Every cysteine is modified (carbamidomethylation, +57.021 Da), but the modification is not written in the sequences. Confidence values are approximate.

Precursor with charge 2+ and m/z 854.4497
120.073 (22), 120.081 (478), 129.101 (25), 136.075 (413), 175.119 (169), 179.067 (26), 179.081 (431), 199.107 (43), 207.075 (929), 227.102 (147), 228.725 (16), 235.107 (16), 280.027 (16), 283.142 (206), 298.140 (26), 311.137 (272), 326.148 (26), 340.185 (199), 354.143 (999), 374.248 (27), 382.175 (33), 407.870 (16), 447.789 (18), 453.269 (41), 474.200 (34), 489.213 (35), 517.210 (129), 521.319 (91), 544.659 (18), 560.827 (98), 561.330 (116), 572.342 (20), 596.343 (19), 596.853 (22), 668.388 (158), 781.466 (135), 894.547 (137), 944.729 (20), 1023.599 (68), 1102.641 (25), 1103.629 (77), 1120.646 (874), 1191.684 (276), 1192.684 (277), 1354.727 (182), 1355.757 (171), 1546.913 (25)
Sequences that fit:
- (carb)-YFYAPELLFFAKR, probability 99%
Formula: C86H118N18O19
Calculated mass: 1706.8821 Da
Precursor mass error: +1.6 ppm
Backbone bonds with an ion: 11 of 12
Protein: Albumin (ALB, P02768)
Protein positions: 172-184
Taxon: Homo sapiens
Observed mass: 1706.885 Da
Order not shown by the fragments: A11-K12
What each peak is: b2 at 354.143, b1 at 207.075, y9 at 1120.646, immonium F at 120.081, a1 at 179.081, immonium Y at 136.075, y10 13C at 1192.684, y10 at 1191.684, FY internal at 311.137, FY-28 internal at 283.142, PEL internal at 340.185, y11 at 1354.727, y1 at 175.119, y5 at 668.388, PE internal at 227.102, y7 at 894.547, y6 at 781.466, b3 at 517.210, y9(2+) 13C at 561.330, y9(2+) at 560.827, y4 at 521.319, y9-17 at 1103.629, y8 at 1023.599, PE-28 internal at 199.107, PELL internal at 453.269, a3 at 489.213, FYA internal at 382.175, y3 at 374.248, a2 at 326.148, APE internal at 298.140, y9-18 at 1102.641, y10(2+) at 596.343, y7(2+) at 447.789, YA internal at 235.107

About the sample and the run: The analysed material came from Homo sapiens. Experimental condition: material: lung tissue; clinical group: lung squamous cell carcinoma tumor; method: label-free LC-MS/MS, Q Exactive, basic reversed-phase fractionation; fraction: bRPLC fraction 02. Fragmentation = HCD.